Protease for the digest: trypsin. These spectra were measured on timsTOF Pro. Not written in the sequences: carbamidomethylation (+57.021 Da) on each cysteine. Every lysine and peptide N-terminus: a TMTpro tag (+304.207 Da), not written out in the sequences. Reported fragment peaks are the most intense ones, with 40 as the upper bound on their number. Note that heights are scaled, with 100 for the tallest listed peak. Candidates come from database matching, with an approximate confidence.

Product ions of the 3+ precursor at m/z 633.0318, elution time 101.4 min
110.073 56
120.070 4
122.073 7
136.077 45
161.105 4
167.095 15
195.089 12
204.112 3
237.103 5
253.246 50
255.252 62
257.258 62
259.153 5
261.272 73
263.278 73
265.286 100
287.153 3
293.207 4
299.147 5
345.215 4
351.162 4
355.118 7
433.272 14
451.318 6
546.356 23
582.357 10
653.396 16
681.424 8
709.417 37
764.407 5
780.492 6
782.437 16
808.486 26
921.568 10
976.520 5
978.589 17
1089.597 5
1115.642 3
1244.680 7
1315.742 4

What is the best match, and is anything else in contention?
QLYVLGHEAMK
ID confidence: 99%

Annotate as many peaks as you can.
immonium H 110.073, immonium Y 136.077, b1+ 433.272, y1+ 451.318, b2+ 546.356, y2+ 582.357, y3+ 653.396, a3+ 681.424, b3+ 709.417, a4+ 780.492, y4+ 782.437, b4+ 808.486, b5+ 921.568, y6+ 976.520, b6+ 978.589, y7+ 1089.597, b7+ 1115.642, b8+ 1244.680, b9+ 1315.742

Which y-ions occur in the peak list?
y1, y2, y3, y4, y6 and y7.

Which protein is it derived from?
Ubiquitin-like modifier-activating enzyme 1 (Uba1, G3IBG3), residues 58 to 68.